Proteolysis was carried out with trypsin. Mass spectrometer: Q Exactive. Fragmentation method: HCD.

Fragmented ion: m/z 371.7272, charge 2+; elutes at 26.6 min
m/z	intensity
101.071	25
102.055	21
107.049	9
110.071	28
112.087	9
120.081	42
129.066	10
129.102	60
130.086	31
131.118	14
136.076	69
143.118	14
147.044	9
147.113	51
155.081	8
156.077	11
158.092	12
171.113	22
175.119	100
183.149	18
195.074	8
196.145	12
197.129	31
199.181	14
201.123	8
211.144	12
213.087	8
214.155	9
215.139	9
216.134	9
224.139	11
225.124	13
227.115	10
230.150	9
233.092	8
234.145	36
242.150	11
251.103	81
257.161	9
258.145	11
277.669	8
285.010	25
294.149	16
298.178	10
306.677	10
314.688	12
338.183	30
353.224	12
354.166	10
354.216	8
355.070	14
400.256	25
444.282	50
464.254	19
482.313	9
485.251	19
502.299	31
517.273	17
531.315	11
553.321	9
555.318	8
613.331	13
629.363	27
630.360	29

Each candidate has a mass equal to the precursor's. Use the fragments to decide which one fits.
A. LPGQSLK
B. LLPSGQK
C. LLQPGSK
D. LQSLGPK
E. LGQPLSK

It's E: LGQPLSK.

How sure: 95%
Annotation: Imm-Q = 101.071, y1-H2O = 129.102, y1-NH3 = 130.086, a2 = 143.118, y1 = 147.113, b2 = 171.113, y2-H2O = 216.134, y2 = 234.145, y5-H2O^2 = 277.669, int(PLS) = 298.178, y4 = 444.282, y5-NH3 = 555.318, y6 = 629.363